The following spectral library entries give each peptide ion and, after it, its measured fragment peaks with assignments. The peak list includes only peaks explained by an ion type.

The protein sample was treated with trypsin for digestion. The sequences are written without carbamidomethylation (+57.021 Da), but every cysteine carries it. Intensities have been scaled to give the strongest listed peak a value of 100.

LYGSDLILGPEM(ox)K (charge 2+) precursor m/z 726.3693
- 129.104: 26 y1-H2O
- 130.091: 15 y1-NH3
- 249.161: 100 a2
- 260.093: 25 internal-GSD
- 277.163: 26 b2
- 284.126: 36 internal-GPE
- 294.158: 53 y2
- 308.131: 28 internal-YGS
- 316.159: 21 b3-H2O
- 405.185: 22 y3-H2O
- 431.159: 14 internal-GPEM(ox)
- 518.222: 21 b5-H2O
- 520.240: 28 y4
- 536.238: 18 b5
- 577.270: 50 y5
- 626.346: 58 y6-CH4SO
- 690.347: 43 y6
- 717.370: 14 p-H2O++
- 803.444: 7 y7
- 852.513: 11 y8-CH4SO
- 916.497: 7 y8
- 1111.594: 32 y11-CH4SO
- 1118.541: 14 y10
- 1157.590: 7 y11-H2O
- 1175.601: 19 y11
- 1274.658: 11 y12-CH4SO
Probability: 0.99

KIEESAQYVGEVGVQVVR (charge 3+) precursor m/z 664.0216
- 175.124: 38 y1
- 228.137: 31 internal-VQ
- 287.135: 31 internal-SAQ
- 343.168: 25 internal-GEVG
- 416.174: 25 internal-ESAQ
- 500.283: 14 b4
- 501.320: 21 y4
- 569.293: 25 b5-H2O
- 600.388: 44 y5
- 640.343: 12 b6-H2O
- 657.392: 75 y6
- 658.346: 29 b6
- 756.459: 100 y7
- 786.406: 75 b7
- 885.488: 19 y8
- 942.513: 95 y9
- 949.440: 25 b8
- 1041.589: 31 y10
- 1048.536: 12 b9
Probability: 0.99

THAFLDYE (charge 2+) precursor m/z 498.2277
- 130.055: 22 y1-H2O
- 136.079: 100 Y immonium
- 148.061: 23 y1
- 211.120: 10 a2
- 221.104: 8 b2-H2O
- 229.117: 6 b4++
- 239.116: 92 b2
- 292.138: 14 b3-H2O
- 310.153: 81 b3
- 311.128: 11 y2
- 356.170: 9 internal-HAF
- 429.225: 8 a4
- 439.209: 5 b4-H2O
- 457.224: 22 b4
- 685.319: 24 b6
Probability: 0.99